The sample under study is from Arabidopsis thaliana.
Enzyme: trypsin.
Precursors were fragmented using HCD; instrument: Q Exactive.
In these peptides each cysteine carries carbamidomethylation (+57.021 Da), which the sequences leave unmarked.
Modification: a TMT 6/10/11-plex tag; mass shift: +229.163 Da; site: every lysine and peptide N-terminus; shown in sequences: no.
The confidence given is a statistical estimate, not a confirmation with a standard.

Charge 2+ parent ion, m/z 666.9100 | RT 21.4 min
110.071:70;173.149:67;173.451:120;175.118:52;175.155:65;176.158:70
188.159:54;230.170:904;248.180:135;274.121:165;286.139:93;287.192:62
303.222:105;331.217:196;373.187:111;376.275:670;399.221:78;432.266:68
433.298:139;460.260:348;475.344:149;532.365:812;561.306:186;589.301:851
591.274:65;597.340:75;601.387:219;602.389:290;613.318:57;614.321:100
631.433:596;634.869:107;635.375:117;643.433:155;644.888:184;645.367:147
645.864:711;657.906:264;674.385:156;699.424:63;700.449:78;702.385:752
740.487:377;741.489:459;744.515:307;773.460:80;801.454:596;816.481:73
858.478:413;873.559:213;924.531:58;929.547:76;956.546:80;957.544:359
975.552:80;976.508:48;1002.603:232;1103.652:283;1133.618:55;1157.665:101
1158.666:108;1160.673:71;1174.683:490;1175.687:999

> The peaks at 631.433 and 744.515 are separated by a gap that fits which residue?
The spacing of 113.082 matches leucine or isoleucine (L/I), whose residue mass is 113.084.

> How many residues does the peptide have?
Length: 8 residues.

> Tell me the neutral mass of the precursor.
With 1.00728 as the proton mass, (m/z − 1.00728) × 2 = 1331.805 Da.

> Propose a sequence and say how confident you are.
1. TEEIVGVK (prob. 99%)

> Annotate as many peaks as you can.
230.170 = whole tag, 303.222 = a1, 331.217 = b1, 376.275 = y1, 399.221 = internal EIVG, 432.266 = a2, 460.260 = b2, 475.344 = y2, 532.365 = y3, 561.306 = a3, 589.301 = b3, 631.433 = y4, 657.906 = p-H2O++, 702.385 = b4, 744.515 = y5, 773.460 = a5, 801.454 = b5, 858.478 = b6, 873.559 = y6, 929.547 = a7, 957.544 = b7, 1002.603 = y7

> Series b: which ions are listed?
b1, b2, b3, b4, b5, b6 and b7.

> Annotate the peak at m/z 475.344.
m/z 475.344 is y2: the last 2 residues (VK), charge 1+.

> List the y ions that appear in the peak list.
y1, y2, y3, y4, y5, y6 and y7.

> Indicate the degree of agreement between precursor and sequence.
m/z calculated: 666.9106. Resulting error: -0.9 ppm.